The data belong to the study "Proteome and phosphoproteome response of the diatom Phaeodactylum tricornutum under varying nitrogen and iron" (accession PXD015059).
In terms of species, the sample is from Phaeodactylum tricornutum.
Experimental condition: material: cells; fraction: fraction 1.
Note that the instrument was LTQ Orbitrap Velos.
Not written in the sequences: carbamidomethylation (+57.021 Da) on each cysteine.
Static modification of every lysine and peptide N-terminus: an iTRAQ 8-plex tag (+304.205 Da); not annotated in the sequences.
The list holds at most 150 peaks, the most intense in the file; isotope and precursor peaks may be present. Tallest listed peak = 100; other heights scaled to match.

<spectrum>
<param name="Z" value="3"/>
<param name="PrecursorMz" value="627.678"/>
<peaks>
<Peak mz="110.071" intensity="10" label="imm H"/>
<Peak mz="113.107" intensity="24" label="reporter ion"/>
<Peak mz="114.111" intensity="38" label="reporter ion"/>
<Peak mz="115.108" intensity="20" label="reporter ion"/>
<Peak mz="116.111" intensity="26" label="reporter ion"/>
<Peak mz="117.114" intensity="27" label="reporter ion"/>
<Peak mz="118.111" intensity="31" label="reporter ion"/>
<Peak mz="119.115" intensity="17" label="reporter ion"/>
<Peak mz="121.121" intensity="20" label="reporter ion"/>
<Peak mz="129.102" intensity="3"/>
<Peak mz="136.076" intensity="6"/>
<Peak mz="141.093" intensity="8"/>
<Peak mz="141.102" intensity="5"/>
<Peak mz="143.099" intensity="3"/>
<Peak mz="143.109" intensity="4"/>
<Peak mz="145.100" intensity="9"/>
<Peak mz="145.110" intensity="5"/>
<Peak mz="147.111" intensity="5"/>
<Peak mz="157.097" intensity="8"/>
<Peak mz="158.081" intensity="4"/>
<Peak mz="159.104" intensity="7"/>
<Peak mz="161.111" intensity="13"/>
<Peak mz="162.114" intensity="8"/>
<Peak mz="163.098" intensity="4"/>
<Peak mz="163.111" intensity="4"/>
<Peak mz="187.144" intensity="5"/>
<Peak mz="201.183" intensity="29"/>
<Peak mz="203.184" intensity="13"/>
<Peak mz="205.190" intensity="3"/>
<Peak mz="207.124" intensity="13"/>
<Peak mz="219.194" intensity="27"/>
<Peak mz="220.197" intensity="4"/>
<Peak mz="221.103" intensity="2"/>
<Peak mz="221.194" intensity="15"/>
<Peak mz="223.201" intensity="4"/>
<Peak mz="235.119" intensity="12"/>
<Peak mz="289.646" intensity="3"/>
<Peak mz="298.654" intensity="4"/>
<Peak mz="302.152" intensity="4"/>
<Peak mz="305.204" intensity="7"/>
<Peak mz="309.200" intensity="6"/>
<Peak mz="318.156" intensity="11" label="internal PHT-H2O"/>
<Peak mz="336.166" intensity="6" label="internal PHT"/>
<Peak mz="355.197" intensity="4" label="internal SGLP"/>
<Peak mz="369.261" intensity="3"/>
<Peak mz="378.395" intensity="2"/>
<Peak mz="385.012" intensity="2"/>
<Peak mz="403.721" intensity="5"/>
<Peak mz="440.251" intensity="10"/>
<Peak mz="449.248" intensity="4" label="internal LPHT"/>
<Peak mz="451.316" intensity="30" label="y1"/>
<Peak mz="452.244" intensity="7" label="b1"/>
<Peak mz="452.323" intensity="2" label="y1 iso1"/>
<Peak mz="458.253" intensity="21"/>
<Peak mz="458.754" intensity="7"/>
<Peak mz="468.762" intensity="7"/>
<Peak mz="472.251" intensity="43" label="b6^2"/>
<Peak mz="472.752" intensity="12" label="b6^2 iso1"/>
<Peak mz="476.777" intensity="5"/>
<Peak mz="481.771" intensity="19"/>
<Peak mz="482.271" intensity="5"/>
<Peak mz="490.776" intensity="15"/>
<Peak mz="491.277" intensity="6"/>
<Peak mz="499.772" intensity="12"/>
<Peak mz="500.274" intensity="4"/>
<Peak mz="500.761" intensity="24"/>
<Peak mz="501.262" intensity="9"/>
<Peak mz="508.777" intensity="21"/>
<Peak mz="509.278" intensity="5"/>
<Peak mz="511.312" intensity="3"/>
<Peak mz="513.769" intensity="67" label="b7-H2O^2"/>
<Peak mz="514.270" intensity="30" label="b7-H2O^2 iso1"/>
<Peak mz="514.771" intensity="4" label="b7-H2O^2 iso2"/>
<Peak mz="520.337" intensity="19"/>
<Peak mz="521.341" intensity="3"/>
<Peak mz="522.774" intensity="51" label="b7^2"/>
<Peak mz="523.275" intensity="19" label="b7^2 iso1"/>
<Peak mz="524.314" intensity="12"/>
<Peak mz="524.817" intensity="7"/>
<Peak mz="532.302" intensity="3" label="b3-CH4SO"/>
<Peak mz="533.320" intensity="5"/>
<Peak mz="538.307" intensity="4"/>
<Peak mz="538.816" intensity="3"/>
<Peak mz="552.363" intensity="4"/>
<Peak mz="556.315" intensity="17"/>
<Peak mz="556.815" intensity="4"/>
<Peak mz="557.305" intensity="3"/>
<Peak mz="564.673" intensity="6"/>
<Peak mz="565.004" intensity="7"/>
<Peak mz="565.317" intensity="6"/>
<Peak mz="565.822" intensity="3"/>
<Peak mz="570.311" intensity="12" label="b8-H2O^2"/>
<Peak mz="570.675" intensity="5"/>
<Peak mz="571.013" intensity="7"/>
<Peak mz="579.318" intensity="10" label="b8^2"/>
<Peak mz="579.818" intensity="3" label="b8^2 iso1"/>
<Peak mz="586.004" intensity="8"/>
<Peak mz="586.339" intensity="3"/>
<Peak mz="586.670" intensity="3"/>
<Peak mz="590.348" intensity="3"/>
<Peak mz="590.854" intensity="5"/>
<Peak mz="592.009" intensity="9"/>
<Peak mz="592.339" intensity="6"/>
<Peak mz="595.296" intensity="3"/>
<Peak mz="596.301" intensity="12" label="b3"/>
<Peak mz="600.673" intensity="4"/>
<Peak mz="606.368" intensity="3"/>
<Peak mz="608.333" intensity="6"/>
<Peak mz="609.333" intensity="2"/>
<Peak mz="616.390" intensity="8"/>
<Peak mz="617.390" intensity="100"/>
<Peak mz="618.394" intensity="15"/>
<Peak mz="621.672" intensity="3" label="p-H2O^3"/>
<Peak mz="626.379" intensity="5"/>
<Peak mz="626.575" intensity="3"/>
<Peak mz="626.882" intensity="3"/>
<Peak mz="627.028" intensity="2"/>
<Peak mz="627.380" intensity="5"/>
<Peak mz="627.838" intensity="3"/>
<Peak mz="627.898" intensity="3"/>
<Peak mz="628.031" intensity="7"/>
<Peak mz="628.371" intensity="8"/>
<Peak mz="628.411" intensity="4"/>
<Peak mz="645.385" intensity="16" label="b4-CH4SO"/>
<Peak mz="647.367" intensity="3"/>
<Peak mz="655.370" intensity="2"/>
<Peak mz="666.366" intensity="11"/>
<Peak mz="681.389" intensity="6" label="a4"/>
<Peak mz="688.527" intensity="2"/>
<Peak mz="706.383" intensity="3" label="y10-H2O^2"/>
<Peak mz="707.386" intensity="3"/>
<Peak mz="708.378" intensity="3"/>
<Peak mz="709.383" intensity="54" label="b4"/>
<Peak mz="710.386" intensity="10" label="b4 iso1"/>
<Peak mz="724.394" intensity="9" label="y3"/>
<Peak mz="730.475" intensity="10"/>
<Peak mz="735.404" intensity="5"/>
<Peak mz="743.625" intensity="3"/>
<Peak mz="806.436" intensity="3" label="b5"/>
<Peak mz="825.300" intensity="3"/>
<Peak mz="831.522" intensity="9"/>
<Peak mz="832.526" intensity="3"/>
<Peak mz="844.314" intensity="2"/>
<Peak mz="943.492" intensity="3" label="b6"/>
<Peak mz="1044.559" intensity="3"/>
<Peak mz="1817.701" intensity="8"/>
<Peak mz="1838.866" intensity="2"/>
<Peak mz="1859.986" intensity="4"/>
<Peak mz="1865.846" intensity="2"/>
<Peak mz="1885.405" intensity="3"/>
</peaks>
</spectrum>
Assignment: M(+15.99)SGLPHTIP(+15.99)CK
Conf.: almost certain, 99%
Formula: C67[13C]14H137N21[15N]2O23S2; Share of listed intensity explained: 43%; Backbone bonds with an ion: 8 of 10